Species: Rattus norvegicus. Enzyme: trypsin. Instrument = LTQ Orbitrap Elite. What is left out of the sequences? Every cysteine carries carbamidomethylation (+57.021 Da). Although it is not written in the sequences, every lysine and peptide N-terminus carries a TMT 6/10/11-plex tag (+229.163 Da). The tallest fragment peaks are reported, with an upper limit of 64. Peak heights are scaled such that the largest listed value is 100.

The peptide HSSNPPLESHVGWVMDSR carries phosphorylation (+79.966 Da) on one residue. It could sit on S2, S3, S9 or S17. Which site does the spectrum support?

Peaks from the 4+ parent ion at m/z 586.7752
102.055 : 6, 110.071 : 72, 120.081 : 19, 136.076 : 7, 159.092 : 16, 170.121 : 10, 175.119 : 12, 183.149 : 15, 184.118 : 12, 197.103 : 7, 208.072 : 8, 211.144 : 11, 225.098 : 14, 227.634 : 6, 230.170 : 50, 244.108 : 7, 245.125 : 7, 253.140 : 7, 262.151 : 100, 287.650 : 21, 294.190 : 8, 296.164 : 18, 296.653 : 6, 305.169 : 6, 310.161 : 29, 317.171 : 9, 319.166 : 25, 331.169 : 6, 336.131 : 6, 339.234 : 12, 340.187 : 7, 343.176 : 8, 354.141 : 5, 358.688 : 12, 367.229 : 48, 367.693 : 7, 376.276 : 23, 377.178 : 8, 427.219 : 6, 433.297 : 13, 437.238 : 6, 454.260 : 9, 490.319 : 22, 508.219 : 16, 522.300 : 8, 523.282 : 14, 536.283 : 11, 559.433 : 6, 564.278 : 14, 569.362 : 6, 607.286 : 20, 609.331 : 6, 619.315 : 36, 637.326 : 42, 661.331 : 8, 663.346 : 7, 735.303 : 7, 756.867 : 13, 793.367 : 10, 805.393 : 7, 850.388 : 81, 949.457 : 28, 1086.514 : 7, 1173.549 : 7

Judged by b2^2 at 227.634 and b2 at 454.260, the fit is to S3 and not to S2. For b4 at 735.303, y13^2 at 756.867 and y14^2 at 805.393, S3 gives a match and placement on S9 gives none. Agreement with y2 at 262.151, y7 at 850.388 and y8 at 949.457 is found for S3 but not for S17. With the modification at S3, the peptide reads HSS[+79.9663]NPPLESHVGWVMDSR.

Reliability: 98%
Explained peaks:
102.055 → imm(E)
110.071 → imm(H)
159.092 → imm(W)
175.119 → y1
183.149 → internal-PL-28
184.118 → b1^2
197.103 → internal-SH-28
211.144 → internal-PL
225.098 → internal-SH
227.634 → b2^2
230.170 → cleaved tag
244.108 → internal-GW
245.125 → y2-17
262.151 → y2
319.166 → b4-98^2
336.131 → internal-ESH-18
339.234 → a1
340.187 → internal-PLE
343.176 → internal-VGW
354.141 → internal-ESH
367.229 → b1
367.693 → b5-98^2
377.178 → y3
427.219 → internal-PLES
437.238 → internal-PPLE
454.260 → b2
508.219 → y4
523.282 → b3-98
564.278 → internal-PLESH
607.286 → y5
637.326 → b4-98
661.331 → internal-PPLESH
663.346 → internal-PLESHV
735.303 → b4
756.867 → y13^2
793.367 → y6
805.393 → y14^2
850.388 → y7
949.457 → y8
1086.514 → y9
1173.549 → y10